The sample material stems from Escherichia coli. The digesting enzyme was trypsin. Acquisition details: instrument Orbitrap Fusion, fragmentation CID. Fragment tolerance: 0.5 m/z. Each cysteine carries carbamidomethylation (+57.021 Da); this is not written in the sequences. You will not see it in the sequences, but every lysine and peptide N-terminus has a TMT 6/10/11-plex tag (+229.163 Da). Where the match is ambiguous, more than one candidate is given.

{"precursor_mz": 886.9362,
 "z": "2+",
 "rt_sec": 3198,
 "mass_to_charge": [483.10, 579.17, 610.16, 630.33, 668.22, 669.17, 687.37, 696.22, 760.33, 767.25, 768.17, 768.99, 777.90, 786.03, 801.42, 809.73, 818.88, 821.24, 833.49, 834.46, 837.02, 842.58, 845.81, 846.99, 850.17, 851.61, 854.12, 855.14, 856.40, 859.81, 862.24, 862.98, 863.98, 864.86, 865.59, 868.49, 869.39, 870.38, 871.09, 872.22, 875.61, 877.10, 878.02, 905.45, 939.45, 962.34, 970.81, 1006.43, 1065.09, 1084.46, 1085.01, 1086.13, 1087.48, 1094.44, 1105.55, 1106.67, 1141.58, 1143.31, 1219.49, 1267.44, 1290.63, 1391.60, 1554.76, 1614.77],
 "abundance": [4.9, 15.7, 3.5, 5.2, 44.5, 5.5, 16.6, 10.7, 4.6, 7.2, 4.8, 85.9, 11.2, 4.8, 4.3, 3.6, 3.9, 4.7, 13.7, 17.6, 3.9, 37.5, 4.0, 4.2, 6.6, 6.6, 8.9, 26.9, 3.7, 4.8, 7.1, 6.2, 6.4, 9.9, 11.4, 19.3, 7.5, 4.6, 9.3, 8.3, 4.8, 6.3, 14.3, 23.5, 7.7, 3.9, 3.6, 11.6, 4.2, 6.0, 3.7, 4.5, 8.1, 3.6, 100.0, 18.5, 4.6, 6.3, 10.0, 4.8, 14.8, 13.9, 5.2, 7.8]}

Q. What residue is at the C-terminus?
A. That is alanine (A).

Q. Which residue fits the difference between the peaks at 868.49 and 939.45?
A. That is a gap of 70.96, so it matches alanine (A) (residue mass 71.04).

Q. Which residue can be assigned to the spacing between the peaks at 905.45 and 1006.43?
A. It works out to 100.98, which fits threonine (T) (residue mass 101.05).

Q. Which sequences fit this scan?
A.
1. DLNDFATVNATYEA - confident, 99%

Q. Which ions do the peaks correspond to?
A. 1105.55 is b8, 668.22 is y6, 905.45 is b6, 868.49 is y8, 1106.67 is b8+i, 834.46 is b5, 687.37 is b4, 1290.63 is b10, 878.02 is precursor-H2O^2, 1391.60 is b11, 1006.43 is b7, 1219.49 is b9, 1087.48 is b8-H2O, 939.45 is y9, 869.39 is y8+i, 767.25 is y7, 669.17 is y6+i, 1554.76 is b12, 483.10 is y4